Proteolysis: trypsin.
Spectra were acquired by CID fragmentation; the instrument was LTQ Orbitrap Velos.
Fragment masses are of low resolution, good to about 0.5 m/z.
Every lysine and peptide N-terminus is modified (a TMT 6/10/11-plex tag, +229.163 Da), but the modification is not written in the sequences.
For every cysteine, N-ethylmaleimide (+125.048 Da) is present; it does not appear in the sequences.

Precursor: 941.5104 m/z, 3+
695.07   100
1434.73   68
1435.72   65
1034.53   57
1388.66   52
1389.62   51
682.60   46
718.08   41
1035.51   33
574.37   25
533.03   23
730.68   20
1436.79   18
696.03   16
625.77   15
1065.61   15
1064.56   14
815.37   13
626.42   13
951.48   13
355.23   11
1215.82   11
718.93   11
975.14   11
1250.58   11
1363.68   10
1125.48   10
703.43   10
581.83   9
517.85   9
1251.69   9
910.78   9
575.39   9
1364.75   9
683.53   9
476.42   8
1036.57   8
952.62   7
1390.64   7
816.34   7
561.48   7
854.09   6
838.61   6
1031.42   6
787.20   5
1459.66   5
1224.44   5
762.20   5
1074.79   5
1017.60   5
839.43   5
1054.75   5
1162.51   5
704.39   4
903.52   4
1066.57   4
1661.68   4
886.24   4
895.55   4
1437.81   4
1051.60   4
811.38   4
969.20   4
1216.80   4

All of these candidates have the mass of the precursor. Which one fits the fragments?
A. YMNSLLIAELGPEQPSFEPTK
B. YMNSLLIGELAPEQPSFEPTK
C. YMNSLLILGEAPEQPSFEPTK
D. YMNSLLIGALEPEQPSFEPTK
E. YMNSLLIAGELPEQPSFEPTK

YMNSLLIGELAPEQPSFEPTK, labeled B.

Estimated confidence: 0.99
Identified fragments: 695.07 = y_10²⁺, 1434.73 = b_11, 1435.72 = b_11+i, 1034.53 = y_7, 1388.66 = y_10, 1389.62 = y_10+i, 682.60 = b_10²⁺, 718.08 = b_11²⁺, 1035.51 = y_7+i, 574.37 = y_3, 533.03 = b_7²⁺, 730.68 = y_11²⁺, 625.77 = b_9²⁺, 1064.56 = b_7, 951.48 = b_6, 1215.82 = y_20²⁺, 1250.58 = b_9, 1363.68 = b_10, 1125.48 = b_18²⁺, 703.43 = y_4, 581.83 = y_8²⁺, 517.85 = y_7²⁺, 1251.69 = b_9+i, 575.39 = y_3+i, 1364.75 = b_10+i, 476.42 = b_6²⁺, 952.62 = b_6+i, 1459.66 = y_11, 1017.60 = y_7-NH3, 1162.51 = y_8, 704.39 = y_4+i, 1051.60 = b_17-H2O²⁺